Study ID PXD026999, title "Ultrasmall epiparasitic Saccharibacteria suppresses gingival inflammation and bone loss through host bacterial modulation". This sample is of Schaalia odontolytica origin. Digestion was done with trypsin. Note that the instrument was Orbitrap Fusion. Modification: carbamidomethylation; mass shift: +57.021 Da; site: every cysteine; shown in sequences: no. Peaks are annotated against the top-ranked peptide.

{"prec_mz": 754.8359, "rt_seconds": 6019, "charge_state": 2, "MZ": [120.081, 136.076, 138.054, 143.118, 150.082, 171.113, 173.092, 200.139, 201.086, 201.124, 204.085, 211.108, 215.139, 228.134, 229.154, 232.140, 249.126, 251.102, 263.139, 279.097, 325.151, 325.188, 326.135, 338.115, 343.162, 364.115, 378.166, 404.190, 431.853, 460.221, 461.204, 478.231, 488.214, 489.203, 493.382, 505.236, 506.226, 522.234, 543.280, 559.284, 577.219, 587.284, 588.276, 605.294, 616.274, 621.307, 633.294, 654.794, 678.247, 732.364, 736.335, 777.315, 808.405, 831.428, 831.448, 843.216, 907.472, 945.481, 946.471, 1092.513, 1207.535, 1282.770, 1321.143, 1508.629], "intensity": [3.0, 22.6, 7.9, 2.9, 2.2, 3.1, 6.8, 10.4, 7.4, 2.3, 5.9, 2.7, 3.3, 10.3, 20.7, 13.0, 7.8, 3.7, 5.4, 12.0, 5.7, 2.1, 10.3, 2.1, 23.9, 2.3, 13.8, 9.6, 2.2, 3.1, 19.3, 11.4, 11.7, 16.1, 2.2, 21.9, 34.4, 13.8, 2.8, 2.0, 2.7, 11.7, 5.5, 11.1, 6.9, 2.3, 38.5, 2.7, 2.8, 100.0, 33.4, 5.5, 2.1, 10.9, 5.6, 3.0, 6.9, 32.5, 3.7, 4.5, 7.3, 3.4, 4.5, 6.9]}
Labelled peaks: y7 (732.364), y6 (633.294), y9 (945.481), y5 (505.236), y2 (232.140), y5-NH3 (488.214), y8 (831.428), int. VQ-CO (200.139), int. VQ (228.134), y4 (404.190), b2 (201.086), y11 (1207.535), y6-NH3 (616.274), a2 (173.092), b7 (777.315), y10 (1092.513), int. M(ox)NVV (460.221), b6 (678.247), y12²⁺ (654.794), int. TDM(ox) (364.115)
Interpretation: AETDM(ox)NVVQTGDGR [99%]
Modified residues: oxidation on M5 | Molecular formula: C58H97N19O26S | Calculated mass: 1507.6573 Da | Precursor error: -0.0 ppm | Matched intensity: 45% | Cleavages seen: 10 of 13 | Organism: Schaalia odontolytica | Measured neutral mass: 1507.657 Da